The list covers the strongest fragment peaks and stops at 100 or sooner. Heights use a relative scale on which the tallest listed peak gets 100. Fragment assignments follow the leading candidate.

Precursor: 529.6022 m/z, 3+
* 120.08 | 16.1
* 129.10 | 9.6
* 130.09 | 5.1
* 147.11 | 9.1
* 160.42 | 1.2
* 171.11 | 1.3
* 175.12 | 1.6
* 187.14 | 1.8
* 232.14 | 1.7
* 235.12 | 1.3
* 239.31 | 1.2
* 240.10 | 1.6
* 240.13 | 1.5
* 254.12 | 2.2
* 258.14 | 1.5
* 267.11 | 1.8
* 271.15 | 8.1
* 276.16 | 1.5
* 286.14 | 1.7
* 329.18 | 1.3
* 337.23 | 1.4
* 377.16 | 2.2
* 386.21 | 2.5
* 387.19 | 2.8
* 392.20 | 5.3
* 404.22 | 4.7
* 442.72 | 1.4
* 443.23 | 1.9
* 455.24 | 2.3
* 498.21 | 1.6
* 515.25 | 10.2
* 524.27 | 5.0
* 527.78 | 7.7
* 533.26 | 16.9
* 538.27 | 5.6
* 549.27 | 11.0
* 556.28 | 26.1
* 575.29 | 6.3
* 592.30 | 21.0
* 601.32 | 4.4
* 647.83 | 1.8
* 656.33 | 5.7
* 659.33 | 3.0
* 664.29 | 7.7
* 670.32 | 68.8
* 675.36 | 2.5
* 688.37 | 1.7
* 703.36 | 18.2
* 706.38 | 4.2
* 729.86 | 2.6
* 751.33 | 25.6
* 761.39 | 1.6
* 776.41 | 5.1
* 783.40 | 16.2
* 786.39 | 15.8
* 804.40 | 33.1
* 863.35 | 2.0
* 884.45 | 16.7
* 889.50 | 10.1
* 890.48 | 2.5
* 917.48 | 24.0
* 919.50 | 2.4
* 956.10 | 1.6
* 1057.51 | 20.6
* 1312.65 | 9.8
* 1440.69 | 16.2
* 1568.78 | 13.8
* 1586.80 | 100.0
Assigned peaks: 147.11 is y1, 276.16 is y2, 404.22 is y3, 533.26 is y4, 670.32 is y5, 783.40 is y6, 392.20 is y6^2, 884.45 is y7, 442.72 is y7^2, 271.15 is b2, 455.24 is b4, 556.28 is b5, 703.36 is b6, 804.40 is b7, 917.48 is b8, 527.78 is b9^2, 592.30 is b10^2, 656.33 is b11^2, 1440.69 is b12, 129.10 is y1-H2O, 130.09 is y1-NH3, 258.14 is y2-H2O, 386.21 is y3-H2O, 387.19 is y3-NH3, 515.25 is y4-H2O, 254.12 is b2-NH3, 538.27 is b5-H2O, 786.39 is b7-H2O, 675.36 is a6, 776.41 is a7, 1586.80 is p, 267.11 is int(HE), 286.14 is int(PST), 120.08 is imm. F
Possible identities:
* NRPSTFTLHEQEK	0.98
Theoretical neutral mass: 1585.7849 Da
Share of listed intensity explained: 75%
Bond coverage: 10 of 12
Observed mass: 1585.785 Da

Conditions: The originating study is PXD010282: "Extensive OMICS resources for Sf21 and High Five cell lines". Species listed for the study: Spodoptera frugiperda and Trichoplusia ni. Sample details: strain: High Five; material: cells; extract: tryptic peptides, high pH reversed-phase prefractionated; method: MaxQuant Andromeda peak list, HCD FTMS. Peptides were generated by digestion with trypsin. Note that fragments of known charge are reported as if singly charged.